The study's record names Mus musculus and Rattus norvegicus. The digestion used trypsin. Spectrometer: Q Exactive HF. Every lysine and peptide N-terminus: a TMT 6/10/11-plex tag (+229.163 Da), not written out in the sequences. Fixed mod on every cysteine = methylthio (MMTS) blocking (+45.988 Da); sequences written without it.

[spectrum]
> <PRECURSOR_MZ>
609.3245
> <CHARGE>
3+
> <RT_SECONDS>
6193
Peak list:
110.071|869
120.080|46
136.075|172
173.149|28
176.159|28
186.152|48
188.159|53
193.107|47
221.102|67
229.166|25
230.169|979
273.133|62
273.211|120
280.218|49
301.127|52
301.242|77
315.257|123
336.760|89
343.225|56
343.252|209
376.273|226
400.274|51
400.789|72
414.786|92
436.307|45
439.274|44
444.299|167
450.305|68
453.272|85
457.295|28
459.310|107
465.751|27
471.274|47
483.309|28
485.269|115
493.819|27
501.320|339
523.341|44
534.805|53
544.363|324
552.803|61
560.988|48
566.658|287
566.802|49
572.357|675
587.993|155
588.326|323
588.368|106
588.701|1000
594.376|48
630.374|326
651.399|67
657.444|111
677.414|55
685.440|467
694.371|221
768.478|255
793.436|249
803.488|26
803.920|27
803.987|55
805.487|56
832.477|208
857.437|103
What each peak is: 376.273 y1 | 694.371 y4 | 857.437 y5 | 343.252 b1 | 444.299 b2 | 501.320 b3 | 572.357 b4 | 685.440 b5 | 832.477 b6 | 485.269 b7 2+ | 566.802 b8 2+ | 459.310 y2-CH4SO | 630.374 y4-CH4SO | 793.436 y5-CH4SO | 483.309 b3-H2O | 768.478 b6-CH4SO | 315.257 a1 | 544.363 a4 | 657.444 a5 | 587.993 precursor-CH4SO 3+ | 110.071 immonium H | 136.075 immonium Y | 230.169 intact tag | 588.326 precursor-CH4SO 3+ isotope
Possible peptides:
  LTGAIM[Oxidation]HYGNM[Oxidation]K: confident, 99%
Molecular formula: C74[13C]8H134N18[15N]2O22S2
Monoisotopic mass: 1824.9632 Da
Precursor mass error: -6.3 ppm
Share of listed intensity explained: 67%
Cleavages seen: 9 of 11
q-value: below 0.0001
Residues the ladder does not order: G9-M11